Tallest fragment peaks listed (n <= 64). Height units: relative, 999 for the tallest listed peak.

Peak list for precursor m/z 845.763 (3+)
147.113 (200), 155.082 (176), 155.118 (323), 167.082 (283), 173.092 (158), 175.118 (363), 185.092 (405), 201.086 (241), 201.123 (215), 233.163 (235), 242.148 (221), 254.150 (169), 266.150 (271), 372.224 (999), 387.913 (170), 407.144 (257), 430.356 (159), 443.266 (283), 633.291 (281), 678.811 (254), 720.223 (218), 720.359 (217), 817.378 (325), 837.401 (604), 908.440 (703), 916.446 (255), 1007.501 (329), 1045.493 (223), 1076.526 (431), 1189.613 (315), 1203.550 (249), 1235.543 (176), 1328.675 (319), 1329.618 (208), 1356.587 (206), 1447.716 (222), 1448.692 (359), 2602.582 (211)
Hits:
#1 AEVTAHEVAVSLPSVEVDMQAPGAK | 90%
Mods: none
Formula: C109H179N29O38S
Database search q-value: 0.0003
Source protein: Protein AHNAK2 (AHNAK2, Q8IVF2)
Precursor neutral mass: 2534.267 Da
Order not shown by the fragments: A1-E2, V3-V8, S11-L12, P13-V15, D18-Q20, P22-A24
Fragment ions:
147.11 y1
372.22 y4
443.27 y5
817.38 y8
916.45 y9
1045.49 y10
1328.68 y13
201.09 b2
837.40 b8
908.44 b9
1007.50 b10
201.12 y2-NH3
1076.53 b11-H2O
1189.61 b12-H2O
173.09 a2
155.08 int(PG)
167.08 int(PS-H2O)
185.09 int(PS)

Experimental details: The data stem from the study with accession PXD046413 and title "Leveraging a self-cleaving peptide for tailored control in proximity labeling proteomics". Organism: Homo sapiens. Conditions of this sample: material: cells; extract: streptavidin pull-down of biotinylated proteins. Proteins were cut into peptides with trypsin. Instrument used: Q Exactive HF. Fragment peaks have been charge-reduced to 1+ wherever their charge could be determined.